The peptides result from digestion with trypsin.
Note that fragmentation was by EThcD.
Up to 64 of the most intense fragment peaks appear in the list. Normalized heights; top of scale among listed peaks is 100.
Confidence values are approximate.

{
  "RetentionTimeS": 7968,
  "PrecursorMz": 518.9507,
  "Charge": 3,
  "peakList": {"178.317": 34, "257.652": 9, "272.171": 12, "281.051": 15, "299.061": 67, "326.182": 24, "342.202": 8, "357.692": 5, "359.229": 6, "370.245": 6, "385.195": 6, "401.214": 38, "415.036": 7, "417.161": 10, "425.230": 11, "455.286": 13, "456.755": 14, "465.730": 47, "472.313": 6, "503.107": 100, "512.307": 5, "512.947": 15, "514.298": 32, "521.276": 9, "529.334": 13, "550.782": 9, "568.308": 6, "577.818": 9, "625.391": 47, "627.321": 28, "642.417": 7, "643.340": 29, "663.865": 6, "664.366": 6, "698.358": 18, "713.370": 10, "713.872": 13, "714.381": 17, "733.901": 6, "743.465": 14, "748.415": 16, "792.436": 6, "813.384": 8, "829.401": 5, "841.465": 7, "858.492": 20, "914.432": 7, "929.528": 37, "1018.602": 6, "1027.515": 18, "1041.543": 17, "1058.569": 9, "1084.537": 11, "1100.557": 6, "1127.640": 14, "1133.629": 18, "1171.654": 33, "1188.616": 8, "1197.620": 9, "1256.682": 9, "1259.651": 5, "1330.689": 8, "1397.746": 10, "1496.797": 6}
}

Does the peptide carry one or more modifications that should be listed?
No, there is none to report.

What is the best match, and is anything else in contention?
IDILGLTDAEIEPR, probability 99%

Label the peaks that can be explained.
y4++ at 257.65; y2 at 272.17; b3 at 342.20; y6++ at 357.69; c3 at 359.23; z3 at 385.20; y3 at 401.21; int(TDAE) at 417.16; b4 at 455.29; y8++ at 465.73; c4 at 472.31; b5 at 512.31; prec-H2O+++ at 512.95; y4 at 514.30; c5 at 529.33; y10++ at 550.78; b6 at 625.39; z5 at 627.32; c6 at 642.42; y5 at 643.34; y12++ at 663.87; y12++ isotope at 664.37; z6 at 698.36; z13++ at 713.37; z13++ isotope at 713.87; y6 at 714.38; c7 at 743.47; z7 at 813.38; y7 at 829.40; b8 at 841.47; c8 at 858.49; z8 at 914.43; c9 at 929.53; z9 at 1027.52; b10 at 1041.54; c10 at 1058.57; z10 at 1084.54; y10 at 1100.56; c11 at 1171.65; z11 at 1197.62; c13 at 1397.75

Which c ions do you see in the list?
c3, c4, c5, c6, c7, c8, c9, c10, c11 and c13.

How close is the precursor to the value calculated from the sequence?
Calculation gives m/z 518.9506, hence an error of +0.1 ppm.

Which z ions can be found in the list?
z3, z5, z6, z7, z8, z9, z10, z11 and z13.